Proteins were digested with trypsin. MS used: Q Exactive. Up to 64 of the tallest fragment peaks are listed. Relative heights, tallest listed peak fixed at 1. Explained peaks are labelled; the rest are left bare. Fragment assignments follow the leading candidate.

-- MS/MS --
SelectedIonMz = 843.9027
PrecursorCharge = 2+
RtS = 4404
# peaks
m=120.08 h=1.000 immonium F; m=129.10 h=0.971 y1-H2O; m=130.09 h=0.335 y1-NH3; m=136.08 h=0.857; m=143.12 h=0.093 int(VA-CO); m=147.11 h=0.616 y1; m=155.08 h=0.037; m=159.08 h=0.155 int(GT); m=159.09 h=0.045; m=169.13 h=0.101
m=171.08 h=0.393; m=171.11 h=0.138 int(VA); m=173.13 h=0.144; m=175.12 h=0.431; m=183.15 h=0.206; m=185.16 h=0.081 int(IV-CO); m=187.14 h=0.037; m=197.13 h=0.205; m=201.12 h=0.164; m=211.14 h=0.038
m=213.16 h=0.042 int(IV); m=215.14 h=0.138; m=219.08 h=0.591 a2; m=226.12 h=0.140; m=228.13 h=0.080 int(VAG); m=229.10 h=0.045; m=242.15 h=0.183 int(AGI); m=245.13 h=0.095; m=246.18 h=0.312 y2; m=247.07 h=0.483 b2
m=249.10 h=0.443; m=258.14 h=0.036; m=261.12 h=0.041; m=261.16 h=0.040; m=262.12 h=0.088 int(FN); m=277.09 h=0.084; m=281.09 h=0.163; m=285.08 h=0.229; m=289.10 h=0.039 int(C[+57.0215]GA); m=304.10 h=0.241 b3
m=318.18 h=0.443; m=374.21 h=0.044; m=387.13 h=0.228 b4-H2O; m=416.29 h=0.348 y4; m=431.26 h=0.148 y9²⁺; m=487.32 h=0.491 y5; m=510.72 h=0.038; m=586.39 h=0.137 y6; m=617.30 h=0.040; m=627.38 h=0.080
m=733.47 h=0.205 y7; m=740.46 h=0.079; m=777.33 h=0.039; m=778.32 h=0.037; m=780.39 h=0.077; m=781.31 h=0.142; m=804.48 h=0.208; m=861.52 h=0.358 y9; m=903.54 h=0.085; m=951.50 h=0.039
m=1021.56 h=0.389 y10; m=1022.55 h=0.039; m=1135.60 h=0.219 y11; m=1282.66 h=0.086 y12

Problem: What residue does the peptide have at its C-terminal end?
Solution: Residue: lysine (K).

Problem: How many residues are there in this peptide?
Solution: It has 16 residues.

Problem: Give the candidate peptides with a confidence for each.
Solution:
* DMGTFNC[+57.0215]GAFVAGIVK | almost certain

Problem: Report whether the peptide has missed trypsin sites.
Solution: Zero missed sites.